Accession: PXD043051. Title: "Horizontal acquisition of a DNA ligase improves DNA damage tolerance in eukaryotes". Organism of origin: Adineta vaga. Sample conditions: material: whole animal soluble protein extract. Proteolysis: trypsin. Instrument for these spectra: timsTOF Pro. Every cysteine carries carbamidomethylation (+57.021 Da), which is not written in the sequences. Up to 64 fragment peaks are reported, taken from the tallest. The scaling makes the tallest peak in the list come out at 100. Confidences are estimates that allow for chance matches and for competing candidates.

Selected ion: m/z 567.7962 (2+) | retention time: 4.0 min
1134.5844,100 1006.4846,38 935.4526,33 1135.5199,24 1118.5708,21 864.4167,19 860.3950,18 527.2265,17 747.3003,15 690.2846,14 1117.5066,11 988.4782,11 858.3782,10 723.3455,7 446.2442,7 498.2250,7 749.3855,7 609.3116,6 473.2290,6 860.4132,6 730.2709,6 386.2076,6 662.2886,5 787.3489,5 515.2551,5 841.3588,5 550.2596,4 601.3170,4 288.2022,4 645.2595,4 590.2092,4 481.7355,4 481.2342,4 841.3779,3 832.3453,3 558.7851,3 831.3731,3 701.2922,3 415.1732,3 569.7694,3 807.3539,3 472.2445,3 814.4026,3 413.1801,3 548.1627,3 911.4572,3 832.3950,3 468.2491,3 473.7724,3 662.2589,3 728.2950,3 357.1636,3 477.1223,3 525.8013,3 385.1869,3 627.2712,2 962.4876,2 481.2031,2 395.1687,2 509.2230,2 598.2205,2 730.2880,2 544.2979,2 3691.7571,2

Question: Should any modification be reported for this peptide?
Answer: None.

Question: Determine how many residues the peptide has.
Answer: The peptide is 10 residues long.

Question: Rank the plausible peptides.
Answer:
1. KAADMDDLKK, almost certain

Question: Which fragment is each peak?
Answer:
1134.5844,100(p) 1006.4846,38(y9) 935.4526,33(y8) 1135.5199,24(none) 1118.5708,21(none) 864.4167,19(y7) 860.3950,18(b8) 527.2265,17(none) 747.3003,15(b7) 690.2846,14(none) 1117.5066,11(none) 988.4782,11(b9) 858.3782,10(none) 723.3455,7(none) 446.2442,7(none) 498.2250,7(none) 749.3855,7(y6) 609.3116,6(none) 473.2290,6(none) 860.4132,6(none) 730.2709,6(b7-NH3) 386.2076,6(b4) 662.2886,5(none) 787.3489,5(none) 515.2551,5(none) 841.3588,5(none) 550.2596,4(none) 601.3170,4(y5-NH3) 288.2022,4(none) 645.2595,4(none) 590.2092,4(none) 481.7355,4(none) 481.2342,4(none) 841.3779,3(none) 832.3453,3(none) 558.7851,3(p-H2O(2+)) 831.3731,3(none) 701.2922,3(none) 415.1732,3(none) 569.7694,3(none) 807.3539,3(none) 472.2445,3(int(DDLK)) 814.4026,3(none) 413.1801,3(none) 548.1627,3(none) 911.4572,3(none) 832.3950,3(a8) 468.2491,3(none) 473.7724,3(none) 662.2589,3(none) 728.2950,3(none) 357.1636,3(none) 477.1223,3(none) 525.8013,3(none) 385.1869,3(none) 627.2712,2(none) 962.4876,2(none) 481.2031,2(none) 395.1687,2(none) 509.2230,2(none) 598.2205,2(none) 730.2880,2(none) 544.2979,2(none) 3691.7571,2(none)

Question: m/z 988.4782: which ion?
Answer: For m/z 988.4782, the assignment is b9: the first 9 residues (KAADMDDLK), charge 1+.